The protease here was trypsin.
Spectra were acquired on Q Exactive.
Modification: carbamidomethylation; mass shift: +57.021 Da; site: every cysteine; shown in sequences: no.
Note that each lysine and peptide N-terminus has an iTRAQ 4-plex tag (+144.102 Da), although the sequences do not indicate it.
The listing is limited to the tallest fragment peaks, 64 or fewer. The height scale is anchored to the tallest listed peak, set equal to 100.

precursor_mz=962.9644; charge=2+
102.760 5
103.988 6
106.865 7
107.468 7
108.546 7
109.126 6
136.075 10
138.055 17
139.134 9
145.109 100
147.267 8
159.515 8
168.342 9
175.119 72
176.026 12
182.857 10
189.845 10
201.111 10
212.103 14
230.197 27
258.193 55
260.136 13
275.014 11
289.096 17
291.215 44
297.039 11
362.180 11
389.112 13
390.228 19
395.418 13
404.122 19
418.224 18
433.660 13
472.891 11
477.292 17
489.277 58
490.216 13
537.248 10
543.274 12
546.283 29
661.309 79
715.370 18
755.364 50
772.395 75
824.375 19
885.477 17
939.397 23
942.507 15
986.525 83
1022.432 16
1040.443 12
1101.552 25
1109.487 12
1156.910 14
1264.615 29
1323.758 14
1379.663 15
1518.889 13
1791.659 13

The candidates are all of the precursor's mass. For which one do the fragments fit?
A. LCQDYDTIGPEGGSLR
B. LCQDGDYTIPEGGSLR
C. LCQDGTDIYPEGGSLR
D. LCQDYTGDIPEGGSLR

Answer: A

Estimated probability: 99%
Marked peaks:
136.075 Y immonium
145.109 tag ion
175.119 y1
230.197 a1
258.193 b1
289.096 int. CQ
390.228 a2
404.122 int. CQD
418.224 b2
489.277 y5
546.283 b3
661.309 b4
715.370 y7
755.364 y8-NH3
772.395 y8
824.375 b5
885.477 y9
939.397 b6
986.525 y10
1022.432 b7-H2O
1040.443 b7
1101.552 y11
1264.615 y12